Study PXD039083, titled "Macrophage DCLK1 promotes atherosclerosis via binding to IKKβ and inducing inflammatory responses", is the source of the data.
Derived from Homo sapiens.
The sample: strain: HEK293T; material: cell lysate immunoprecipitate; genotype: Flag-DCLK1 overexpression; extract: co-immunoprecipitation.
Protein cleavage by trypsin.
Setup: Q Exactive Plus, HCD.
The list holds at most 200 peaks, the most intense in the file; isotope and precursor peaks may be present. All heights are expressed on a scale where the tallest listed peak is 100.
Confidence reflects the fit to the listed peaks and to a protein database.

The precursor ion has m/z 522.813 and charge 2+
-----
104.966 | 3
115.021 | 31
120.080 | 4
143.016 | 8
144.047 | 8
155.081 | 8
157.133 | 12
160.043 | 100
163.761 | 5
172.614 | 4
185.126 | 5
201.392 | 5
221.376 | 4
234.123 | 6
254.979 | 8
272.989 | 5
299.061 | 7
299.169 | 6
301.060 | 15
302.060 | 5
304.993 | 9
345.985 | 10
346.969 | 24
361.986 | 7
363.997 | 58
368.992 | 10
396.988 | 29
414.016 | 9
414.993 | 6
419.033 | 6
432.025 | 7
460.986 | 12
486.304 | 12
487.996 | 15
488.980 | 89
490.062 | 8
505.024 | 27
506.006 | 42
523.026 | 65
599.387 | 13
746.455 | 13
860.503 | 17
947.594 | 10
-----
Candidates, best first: {"ALNFLTPLR": "80%", "none of these": "20%"}
Observed mass: 1043.611 Da
Explained peaks: 860.503 [y7]; 746.455 [y6]; 599.387 [y5]; 486.304 [y4]; 157.133 [a2]; 299.169 [b3]; 185.126 [b2]; 120.080 [imm F]